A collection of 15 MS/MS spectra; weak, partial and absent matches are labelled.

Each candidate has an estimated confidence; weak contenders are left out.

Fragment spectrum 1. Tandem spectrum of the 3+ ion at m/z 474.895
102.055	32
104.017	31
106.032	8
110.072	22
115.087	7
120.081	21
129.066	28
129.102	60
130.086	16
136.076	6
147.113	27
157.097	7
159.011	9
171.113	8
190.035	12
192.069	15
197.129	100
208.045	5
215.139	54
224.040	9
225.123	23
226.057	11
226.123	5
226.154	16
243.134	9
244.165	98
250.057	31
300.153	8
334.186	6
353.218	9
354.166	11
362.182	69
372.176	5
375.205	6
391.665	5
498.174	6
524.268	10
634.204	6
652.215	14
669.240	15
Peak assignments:
147.113 → y(1)
244.165 → y(2)
498.174 → y(4)
669.240 → y(6)
391.665 → y(7)²⁺
243.134 → b(2)
372.176 → b(3)
129.102 → y(1)-H2O
130.086 → y(1)-NH3
226.154 → y(2)-H2O
652.215 → y(6)-NH3
225.123 → b(2)-H2O
354.166 → b(3)-H2O
524.268 → b(5)-H2O
102.055 → a(1)
215.139 → a(2)
300.153 → int(EIG)
Likeliest peptide: EIEIGVLGNDDPK and an aluminium ion in place of three protons (+23.958 Da), position not fixed by the fragments (prob. 0.90)

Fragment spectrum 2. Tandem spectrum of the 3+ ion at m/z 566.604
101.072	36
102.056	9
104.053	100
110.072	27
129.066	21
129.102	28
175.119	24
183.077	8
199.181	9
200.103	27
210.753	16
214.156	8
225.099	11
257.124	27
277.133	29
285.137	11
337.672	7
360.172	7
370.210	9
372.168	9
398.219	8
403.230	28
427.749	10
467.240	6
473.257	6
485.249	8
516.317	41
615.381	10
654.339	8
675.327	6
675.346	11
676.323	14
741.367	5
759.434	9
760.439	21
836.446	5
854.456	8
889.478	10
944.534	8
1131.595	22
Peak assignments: none made
Likeliest peptide: none found

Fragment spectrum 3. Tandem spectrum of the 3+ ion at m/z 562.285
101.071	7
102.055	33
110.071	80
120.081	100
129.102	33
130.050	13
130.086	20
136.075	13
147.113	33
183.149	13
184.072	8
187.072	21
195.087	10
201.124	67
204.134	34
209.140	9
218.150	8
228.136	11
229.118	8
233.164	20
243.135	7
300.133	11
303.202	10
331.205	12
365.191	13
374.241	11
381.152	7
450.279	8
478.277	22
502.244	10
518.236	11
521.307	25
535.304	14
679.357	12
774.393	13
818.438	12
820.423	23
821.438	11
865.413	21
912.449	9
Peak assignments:
147.113 → y(1)
204.134 → y(2)
303.202 → y(3)
374.241 → y(4)
521.307 → y(5)
820.423 → y(7)
774.393 → y(16)²⁺
195.087 → b(2)
365.191 → b(4)
478.277 → b(5)
535.304 → b(6)
679.357 → b(8)
865.413 → b(10)
129.102 → y(1)-H2O
130.086 → y(1)-NH3
450.279 → a(5)
187.072 → int(GE)
228.136 → int(GLG)
300.133 → int(PW[Oxidation])
518.236 → int(PW[Oxidation]FA)
102.055 → imm E
110.071 → imm H
120.081 → imm F
Likeliest peptide: HGLGIGGSGEPW[Oxidation]FAVGK (prob. 0.65); else HGLGIGGSGEP[Oxidation]WFAVGK (prob. 0.10)

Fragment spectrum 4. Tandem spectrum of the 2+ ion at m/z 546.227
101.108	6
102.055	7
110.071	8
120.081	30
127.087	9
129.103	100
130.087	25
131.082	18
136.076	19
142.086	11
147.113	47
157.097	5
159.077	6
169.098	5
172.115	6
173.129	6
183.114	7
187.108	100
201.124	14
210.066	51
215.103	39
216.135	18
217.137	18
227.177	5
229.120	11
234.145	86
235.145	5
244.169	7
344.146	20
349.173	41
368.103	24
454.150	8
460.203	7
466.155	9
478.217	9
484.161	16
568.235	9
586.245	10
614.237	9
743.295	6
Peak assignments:
147.113 → y(1)
234.145 → y(2)
349.173 → y(3)
478.217 → y(4)
215.103 → b(2)
368.103 → b(3)
614.237 → b(5)
129.103 → y(1)-H2O
130.087 → y(1)-NH3
216.135 → y(2)-H2O
460.203 → y(4)-H2O
187.108 → a(2)
586.245 → a(5)
201.124 → int(VE-CO)
229.120 → int(VE)
344.146 → int(VED)
101.108 → imm K
102.055 → imm E
120.081 → imm F
Likeliest peptide: DVEFVEDSK + an aluminium ion in place of three protons (+23.958 Da) (site open) (prob. 0.90)

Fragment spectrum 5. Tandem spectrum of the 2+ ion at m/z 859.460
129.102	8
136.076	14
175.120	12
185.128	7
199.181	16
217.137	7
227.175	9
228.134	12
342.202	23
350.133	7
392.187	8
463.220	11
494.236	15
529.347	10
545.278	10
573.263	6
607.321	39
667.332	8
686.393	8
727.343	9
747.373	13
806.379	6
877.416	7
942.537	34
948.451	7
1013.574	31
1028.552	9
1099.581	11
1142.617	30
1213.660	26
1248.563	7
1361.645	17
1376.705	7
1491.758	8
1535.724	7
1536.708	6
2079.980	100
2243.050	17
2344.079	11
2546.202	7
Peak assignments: none made
Likeliest peptide: not identified

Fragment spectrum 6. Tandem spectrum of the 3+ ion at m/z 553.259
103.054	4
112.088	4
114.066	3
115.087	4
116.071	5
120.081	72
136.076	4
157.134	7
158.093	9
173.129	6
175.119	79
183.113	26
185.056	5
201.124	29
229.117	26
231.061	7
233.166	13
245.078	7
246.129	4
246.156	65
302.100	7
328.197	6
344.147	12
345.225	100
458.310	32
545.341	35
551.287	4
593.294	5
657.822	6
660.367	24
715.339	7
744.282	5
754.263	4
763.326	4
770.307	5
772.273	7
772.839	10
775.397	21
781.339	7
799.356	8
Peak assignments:
175.119 → y(1)
246.156 → y(2)
345.225 → y(3)
458.310 → y(4)
545.341 → y(5)
660.367 → y(6)
775.397 → y(7)
657.822 → y(12)²⁺
715.339 → y(13)²⁺
772.839 → y(14)²⁺
229.117 → b(2)
344.147 → b(3)
770.307 → b(7)
158.093 → y(1)-NH3
328.197 → y(3)-NH3
201.124 → a(2)
231.061 → int(DD)
112.088 → imm R-NH3
120.081 → imm F
Likeliest peptide: LDDEGAFIDDSIVAR and a sodium ion in place of a proton (+21.982 Da), position not fixed by the fragments (prob. 0.90)

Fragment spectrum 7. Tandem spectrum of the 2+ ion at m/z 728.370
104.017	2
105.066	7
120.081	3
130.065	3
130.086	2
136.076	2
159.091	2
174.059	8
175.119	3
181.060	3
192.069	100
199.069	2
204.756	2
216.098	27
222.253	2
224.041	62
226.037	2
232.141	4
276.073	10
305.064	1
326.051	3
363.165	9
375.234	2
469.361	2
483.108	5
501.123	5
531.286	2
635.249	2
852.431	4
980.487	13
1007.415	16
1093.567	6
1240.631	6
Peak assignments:
175.119 → y(1)
375.234 → y(3)
852.431 → y(8)
980.487 → y(9)
1093.567 → y(10)
1240.631 → y(11)
216.098 → b(2)
363.165 → b(3)
199.069 → b(2)-NH3
120.081 → imm F
Likeliest peptide: SQFLQN[Ammonia-loss]GHSVLSR (prob. 0.65)

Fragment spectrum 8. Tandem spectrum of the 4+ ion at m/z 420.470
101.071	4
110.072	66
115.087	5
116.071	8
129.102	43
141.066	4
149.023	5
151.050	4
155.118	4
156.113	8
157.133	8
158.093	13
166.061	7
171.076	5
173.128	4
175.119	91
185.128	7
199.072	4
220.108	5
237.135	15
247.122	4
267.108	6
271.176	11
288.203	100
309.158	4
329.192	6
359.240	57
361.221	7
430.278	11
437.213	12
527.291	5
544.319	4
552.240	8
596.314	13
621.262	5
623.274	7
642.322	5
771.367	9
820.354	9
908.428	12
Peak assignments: none made
Likeliest peptide: not identified

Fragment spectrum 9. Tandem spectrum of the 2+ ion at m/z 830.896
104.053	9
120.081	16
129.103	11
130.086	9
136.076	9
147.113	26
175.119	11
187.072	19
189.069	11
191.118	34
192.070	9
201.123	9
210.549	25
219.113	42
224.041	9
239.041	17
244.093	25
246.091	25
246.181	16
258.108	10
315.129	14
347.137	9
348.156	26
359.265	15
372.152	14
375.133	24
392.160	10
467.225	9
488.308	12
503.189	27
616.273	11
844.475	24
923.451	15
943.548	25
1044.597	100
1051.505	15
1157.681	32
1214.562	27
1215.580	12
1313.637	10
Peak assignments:
175.119 → y(1)
467.225 → y(3)
923.451 → y(7)
1051.505 → y(8)
1214.562 → y(9)
1313.637 → y(10)
219.113 → b(2)
348.156 → b(3)
191.118 → a(2)
120.081 → imm F
136.076 → imm Y
Likeliest peptide: AFEVYQDE[Methyl]VVYER (prob. 0.60); else AFEVYQD[Methyl]EVVYER (prob. 0.25)

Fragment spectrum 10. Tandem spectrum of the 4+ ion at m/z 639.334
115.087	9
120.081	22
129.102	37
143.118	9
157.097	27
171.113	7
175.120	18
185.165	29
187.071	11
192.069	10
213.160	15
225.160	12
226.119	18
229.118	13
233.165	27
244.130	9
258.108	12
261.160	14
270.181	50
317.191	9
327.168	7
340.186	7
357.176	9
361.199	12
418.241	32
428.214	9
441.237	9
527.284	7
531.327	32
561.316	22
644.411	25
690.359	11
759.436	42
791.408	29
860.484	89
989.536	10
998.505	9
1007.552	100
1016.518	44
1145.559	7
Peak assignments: none made
Likeliest peptide: unassigned

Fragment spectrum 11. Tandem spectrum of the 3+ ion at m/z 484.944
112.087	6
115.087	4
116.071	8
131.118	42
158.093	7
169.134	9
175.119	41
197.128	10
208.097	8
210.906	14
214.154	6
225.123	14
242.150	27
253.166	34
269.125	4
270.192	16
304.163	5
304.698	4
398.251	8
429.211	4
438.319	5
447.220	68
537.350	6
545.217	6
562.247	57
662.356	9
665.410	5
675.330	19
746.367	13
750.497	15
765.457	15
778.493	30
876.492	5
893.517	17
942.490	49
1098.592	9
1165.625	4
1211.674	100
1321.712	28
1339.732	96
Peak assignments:
175.119 → y(1)
304.163 → y(2)
447.220 → y(3)
562.247 → y(4)
675.330 → y(5)
746.367 → y(6)
942.490 → y(8)
1098.592 → y(9)
1211.674 → y(10)
1339.732 → y(11)
242.150 → b(2)
304.698 → b(5)²⁺
778.493 → b(7)
158.093 → y(1)-NH3
429.211 → y(3)-H2O
545.217 → y(4)-NH3
1321.712 → y(11)-H2O
225.123 → b(2)-NH3
214.154 → a(2)
750.497 → a(7)
169.134 → int(PV-CO)
197.128 → int(PV)
270.192 → int(LR)
398.251 → int(QLR)
112.087 → imm R-NH3
Likeliest peptide: IQLRPVAIDE[Methyl]ER (prob. 0.80); else IQLRPVAIDEE[Methyl]R (prob. 0.05)

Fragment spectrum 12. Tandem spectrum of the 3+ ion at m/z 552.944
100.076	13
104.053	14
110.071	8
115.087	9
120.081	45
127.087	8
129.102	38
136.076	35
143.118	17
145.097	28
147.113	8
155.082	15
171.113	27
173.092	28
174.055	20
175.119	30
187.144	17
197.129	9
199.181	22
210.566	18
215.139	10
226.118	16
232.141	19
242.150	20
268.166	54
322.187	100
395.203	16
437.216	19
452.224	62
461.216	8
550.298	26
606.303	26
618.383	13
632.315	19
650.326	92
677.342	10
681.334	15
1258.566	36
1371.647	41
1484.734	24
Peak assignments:
175.119 → y(1)
232.141 → y(2)
395.203 → y(3)
452.224 → y(4)
650.326 → y(6)
1258.566 → y(12)
1371.647 → y(13)
1484.734 → y(14)
173.092 → b(2)
632.315 → y(6)-H2O
155.082 → b(2)-H2O
268.166 → b(3)-H2O
145.097 → a(2)
143.118 → int(AV-CO)
171.113 → int(AV)
187.144 → int(TI-CO)
197.129 → int(TI-H2O)
215.139 → int(TI)
242.150 → int(AVA)
136.076 → imm Y
Likeliest peptide: ATILTAVAEDPTGYGR plus a sodium ion in place of a proton (+21.982 Da), site not determined (prob. 0.90)

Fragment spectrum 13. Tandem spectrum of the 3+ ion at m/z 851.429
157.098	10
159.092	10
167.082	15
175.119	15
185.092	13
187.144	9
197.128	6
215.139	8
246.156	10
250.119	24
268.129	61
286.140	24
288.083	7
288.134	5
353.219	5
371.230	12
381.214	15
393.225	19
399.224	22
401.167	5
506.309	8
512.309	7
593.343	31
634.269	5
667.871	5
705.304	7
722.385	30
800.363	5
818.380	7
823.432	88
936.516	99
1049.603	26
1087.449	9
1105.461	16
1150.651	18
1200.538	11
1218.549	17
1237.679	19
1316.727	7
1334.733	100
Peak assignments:
175.119 → y(1)
246.156 → y(2)
393.225 → y(3)
506.309 → y(4)
593.343 → y(5)
722.385 → y(6)
823.432 → y(7)
936.516 → y(8)
1049.603 → y(9)
1150.651 → y(10)
1237.679 → y(11)
1334.733 → y(12)
667.871 → y(12)²⁺
288.134 → b(2)
634.269 → b(5)
705.304 → b(6)
818.380 → b(7)
1105.461 → b(10)
1218.549 → b(11)
1316.727 → y(12)-H2O
1087.449 → b(10)-H2O
1200.538 → b(11)-H2O
157.098 → int(PS-CO)
167.082 → int(PS-H2O)
185.092 → int(PS)
187.144 → int(TI-CO)
197.128 → int(TI-H2O)
215.139 → int(TI)
286.140 → int(N[Deamidated]GI)
288.083 → int(DN[Deamidated]G)
399.224 → int(IPST)
401.167 → int(IDN[Deamidated]G)
512.309 → int(PSTII)
159.092 → imm W
Likeliest peptide: WTSMQAIDN[Deamidated]GIPSTIITESLFAR (prob. 0.95)

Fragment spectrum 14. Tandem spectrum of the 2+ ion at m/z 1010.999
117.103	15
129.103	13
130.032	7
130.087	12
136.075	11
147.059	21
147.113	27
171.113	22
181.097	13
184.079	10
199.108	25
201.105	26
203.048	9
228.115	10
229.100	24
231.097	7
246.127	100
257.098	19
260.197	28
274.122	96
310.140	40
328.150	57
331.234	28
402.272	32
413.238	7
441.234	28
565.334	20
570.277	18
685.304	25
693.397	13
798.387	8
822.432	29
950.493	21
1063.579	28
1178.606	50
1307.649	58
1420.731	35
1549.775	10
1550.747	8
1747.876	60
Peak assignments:
147.113 → y(1)
260.197 → y(2)
331.234 → y(3)
402.272 → y(4)
565.334 → y(5)
693.397 → y(6)
822.432 → y(7)
950.493 → y(8)
1063.579 → y(9)
1178.606 → y(10)
1307.649 → y(11)
1420.731 → y(12)
1549.775 → y(13)
1747.876 → y(15)
274.122 → b(2)
129.103 → y(1)-H2O
130.087 → y(1)-NH3
246.127 → a(2)
171.113 → int(PT-CO)
181.097 → int(PT-H2O)
199.108 → int(PT)
231.097 → int(TE)
310.140 → int(PTE-H2O)
328.150 → int(PTE)
441.234 → int(PTEL)
570.277 → int(PTELE)
685.304 → int(PTELED)
136.075 → imm Y
Likeliest peptide: VC[+71.0371]PTELEDLQEQYAALK (prob. 0.90)

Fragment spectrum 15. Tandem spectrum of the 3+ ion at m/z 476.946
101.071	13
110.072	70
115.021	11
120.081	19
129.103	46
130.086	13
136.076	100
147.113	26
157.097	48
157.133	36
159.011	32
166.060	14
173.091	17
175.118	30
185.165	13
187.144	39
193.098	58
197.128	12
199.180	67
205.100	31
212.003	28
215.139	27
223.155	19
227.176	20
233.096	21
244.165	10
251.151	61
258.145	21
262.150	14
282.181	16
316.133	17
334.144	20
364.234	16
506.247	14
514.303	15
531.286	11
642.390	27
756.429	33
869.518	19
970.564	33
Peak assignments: none made
Likeliest peptide: no confident match

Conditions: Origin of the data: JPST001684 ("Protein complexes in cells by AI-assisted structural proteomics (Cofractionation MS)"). Organism(s): Bacillus subtilis subsp. subtilis str. 168. Cleavage enzyme: trypsin. MS instrument: Q Exactive.